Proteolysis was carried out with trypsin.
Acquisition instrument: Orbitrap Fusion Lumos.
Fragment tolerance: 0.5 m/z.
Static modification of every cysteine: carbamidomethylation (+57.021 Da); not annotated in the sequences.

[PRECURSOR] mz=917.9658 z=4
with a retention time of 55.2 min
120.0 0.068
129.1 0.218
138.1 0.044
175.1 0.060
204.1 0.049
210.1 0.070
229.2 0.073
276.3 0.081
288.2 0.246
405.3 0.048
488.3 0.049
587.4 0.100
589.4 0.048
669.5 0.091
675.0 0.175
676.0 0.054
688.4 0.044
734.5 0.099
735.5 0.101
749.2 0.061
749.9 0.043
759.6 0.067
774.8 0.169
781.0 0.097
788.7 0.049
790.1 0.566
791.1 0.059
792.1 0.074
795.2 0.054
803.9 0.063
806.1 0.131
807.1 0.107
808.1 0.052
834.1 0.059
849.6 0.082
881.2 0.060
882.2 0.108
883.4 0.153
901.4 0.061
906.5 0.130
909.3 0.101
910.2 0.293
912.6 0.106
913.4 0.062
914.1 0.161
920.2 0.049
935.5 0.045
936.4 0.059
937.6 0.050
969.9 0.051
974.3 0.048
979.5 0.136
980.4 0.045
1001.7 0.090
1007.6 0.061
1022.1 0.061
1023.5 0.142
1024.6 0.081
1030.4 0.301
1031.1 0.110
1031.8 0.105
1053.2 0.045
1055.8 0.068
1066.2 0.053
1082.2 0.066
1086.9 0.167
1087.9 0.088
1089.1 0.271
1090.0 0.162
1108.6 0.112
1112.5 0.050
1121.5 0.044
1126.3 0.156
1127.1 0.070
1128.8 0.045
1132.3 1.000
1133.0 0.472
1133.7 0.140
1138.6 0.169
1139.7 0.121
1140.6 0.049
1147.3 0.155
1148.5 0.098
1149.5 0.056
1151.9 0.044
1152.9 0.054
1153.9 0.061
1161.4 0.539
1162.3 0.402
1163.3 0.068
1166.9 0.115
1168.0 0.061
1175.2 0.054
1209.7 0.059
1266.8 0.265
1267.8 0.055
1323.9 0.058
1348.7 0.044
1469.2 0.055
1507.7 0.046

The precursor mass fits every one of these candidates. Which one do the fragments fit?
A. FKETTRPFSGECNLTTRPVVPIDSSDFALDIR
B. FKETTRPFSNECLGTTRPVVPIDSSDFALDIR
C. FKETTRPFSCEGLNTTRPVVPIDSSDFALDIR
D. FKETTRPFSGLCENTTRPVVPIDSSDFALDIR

The answer is B. How many b and y ions does each candidate match? 29 for A, 34 for B, 29 for C and 30 for D.

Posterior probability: 99%
Assigned peaks: {"y1": 175.1, "b2": 276.3, "y2": 288.2, "b3": 405.3, "b4-H2O": 488.3, "y5": 587.4, "b11++": 669.5, "y12++": 675.0, "y6": 734.5, "a6 or b19-H2O+++": 735.5, "b20+++": 774.8, "b13++": 806.1, "y7": 849.6, "b16++": 935.5, "y8": 936.4, "a8 or b26+++": 979.5, "y18++": 1001.7, "b8": 1007.6, "y9": 1023.5, "y9 iso1": 1024.6, "y19++": 1030.4, "y20++": 1086.9, "y29+++": 1089.1, "y10-NH3": 1121.5, "y30+++": 1132.3, "y10": 1138.6, "y10 iso1": 1139.7, "b20++": 1161.4, "y21++": 1166.9, "b21++": 1209.7, "y12": 1348.7}